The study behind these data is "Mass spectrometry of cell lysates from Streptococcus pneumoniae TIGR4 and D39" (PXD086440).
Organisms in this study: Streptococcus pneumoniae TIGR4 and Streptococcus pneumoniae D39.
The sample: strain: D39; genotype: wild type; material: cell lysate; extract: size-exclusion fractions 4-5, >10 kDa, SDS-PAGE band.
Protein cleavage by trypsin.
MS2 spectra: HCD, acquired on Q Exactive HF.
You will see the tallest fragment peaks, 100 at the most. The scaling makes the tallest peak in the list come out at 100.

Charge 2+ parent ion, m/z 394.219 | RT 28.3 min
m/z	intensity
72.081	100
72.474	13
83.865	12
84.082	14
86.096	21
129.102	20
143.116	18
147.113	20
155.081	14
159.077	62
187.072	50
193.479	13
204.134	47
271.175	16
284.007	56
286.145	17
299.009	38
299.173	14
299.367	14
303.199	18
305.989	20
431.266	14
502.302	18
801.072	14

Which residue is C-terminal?
Lysine, i.e. K.

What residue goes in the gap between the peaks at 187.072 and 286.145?
Gap: 99.073 | Match: valine (V) | Residue mass: 99.068

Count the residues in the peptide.
Its length is 9 residues.

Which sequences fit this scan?
1. DAVAGAVGK [0.99]

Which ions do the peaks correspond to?
147.113 y1 +K | 204.134 y2 +G | 303.199 y3 +V | 431.266 y5 +GA | 502.302 y6 +A | 187.072 b2 +DA | 286.145 b3 +V | 129.102 y1-H2O | 159.077 a2 | 299.173 int AVAG | 72.081 imm V | 84.082 imm K-NH3

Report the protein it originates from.
Ribosome maturation factor RimP (rimP, Q04LW4, Streptococcus pneumoniae), residues 94 to 102.

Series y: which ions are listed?
y1, y2, y3, y5 and y6.